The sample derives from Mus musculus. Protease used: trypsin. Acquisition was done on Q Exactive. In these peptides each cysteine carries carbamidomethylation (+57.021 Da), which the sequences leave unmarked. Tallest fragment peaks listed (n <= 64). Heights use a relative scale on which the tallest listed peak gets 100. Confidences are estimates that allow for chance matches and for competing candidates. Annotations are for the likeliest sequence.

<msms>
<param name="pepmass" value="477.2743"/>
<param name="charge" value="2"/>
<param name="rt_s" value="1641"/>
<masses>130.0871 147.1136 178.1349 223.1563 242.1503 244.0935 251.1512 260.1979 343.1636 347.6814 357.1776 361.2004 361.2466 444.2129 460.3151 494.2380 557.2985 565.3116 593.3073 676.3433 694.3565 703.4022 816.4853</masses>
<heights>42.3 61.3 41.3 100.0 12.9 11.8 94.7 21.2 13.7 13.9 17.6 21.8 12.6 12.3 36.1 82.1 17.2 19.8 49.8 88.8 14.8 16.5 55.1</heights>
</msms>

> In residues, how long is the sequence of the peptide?
8 residues in total.

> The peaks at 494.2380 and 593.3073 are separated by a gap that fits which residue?
With a residue mass of 99.0684, valine (V) matches the gap of 99.0693.

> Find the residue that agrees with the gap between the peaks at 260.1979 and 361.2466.
Taking the difference yields 101.0487, in agreement with threonine (T), residue mass 101.0477.

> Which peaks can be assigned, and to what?
147.1136 → y1
260.1979 → y2
361.2466 → y3
460.3151 → y4
703.4022 → y6
816.4853 → y7
251.1512 → b2
494.2380 → b4
593.3073 → b5
694.3565 → b6
347.6814 → b6 2+
130.0871 → y1-NH3
361.2004 → b3-H2O
676.3433 → b6-H2O
223.1563 → a2
565.3116 → a5
242.1503 → int(LQ)
244.0935 → int(QD)
343.1636 → int(QDV)
357.1776 → int(LQD)
444.2129 → int(QDVT)

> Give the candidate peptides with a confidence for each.
HLQDVTLK
Chance of being right: 99%
Alternative assignments: none close

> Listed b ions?
b2, b4, b5 and b6.

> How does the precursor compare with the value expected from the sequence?
Calculated m/z 477.2744 implies an error of -0.1 ppm.

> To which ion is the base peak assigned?
m/z 223.1563 corresponds to a2, i.e. the first 2 residues (HL), charge 1+, minus CO.

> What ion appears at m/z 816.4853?
At m/z 816.4853: y7, corresponding to the last 7 residues (LQDVTLK), charge 1+.